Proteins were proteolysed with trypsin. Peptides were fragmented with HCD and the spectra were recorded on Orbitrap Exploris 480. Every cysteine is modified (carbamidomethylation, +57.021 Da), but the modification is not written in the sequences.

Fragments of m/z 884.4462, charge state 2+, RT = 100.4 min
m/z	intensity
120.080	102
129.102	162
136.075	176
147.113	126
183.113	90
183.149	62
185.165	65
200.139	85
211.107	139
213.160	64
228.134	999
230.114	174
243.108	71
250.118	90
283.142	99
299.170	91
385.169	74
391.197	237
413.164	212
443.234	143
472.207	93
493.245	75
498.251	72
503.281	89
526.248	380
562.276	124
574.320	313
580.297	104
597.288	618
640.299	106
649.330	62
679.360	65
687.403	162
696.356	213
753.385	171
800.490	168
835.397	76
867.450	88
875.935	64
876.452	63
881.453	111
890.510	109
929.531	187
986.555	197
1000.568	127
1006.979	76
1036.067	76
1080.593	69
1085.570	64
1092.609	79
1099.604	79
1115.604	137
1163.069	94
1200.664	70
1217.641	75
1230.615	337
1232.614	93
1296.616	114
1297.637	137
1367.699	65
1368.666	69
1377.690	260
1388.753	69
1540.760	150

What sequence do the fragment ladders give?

A precursor at m/z 884.4462 with charge 2+ means a neutral mass of 1766.878 Da.

y ions: C-terminus first, starting mass water plus a proton (19.018):
y1 147.113: +128.095 = K
y 503.281: +356.168 = residues left unassigned
y 574.320: +71.039 = A
y 687.403: +113.083 = L/I
y 800.490: +113.087 = L/I
y 929.531: +129.041 = E
y 1000.568: +71.037 = A
y 1115.604: +115.036 = D
y 1230.615: +115.011 = D
y 1377.690: +147.075 = F
y 1540.760: +163.070 = Y
Gap between the last y ion and the whole peptide (MH+): 227.13 = a gap (could be A + R, or L/I + N, or Q + V, in either order)

The b series is read from the N-terminus and starts from a proton (1.007):
b2 228.134: +227.127 = a gap (could be A + R, or L/I + N, or Q + V, in either order)
b3 391.197: +163.063 = Y

From these steps alone: [227.127]YFDDAELLA[356.168]K. Mass does not tell L from I, so L stands for either.

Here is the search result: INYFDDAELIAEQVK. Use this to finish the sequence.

IN accounts for the 227.127 gap (calc. 227.127).
EQV accounts for the 356.168 gap (calc. 356.170).
Peptide mass: 1766.873 Da (calculated).

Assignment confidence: 99%
Peaks accounted for:
| m/z | ion |
|---|---|
| 120.080 | Imm-F |
| 129.102 | y1-H2O |
| 136.075 | Imm-Y |
| 147.113 | y1 |
| 200.139 | a2 |
| 211.107 | b2-NH3 |
| 228.134 | b2 |
| 391.197 | b3 |
| 503.281 | y4 |
| 574.320 | y5 |
| 687.403 | y6 |
| 800.490 | y7 |
| 875.935 | precursor-NH3^2 |
| 929.531 | y8 |
| 1000.568 | y9 |
| 1115.604 | y10 |
| 1230.615 | y11 |
| 1377.690 | y12 |
| 1540.760 | y13 |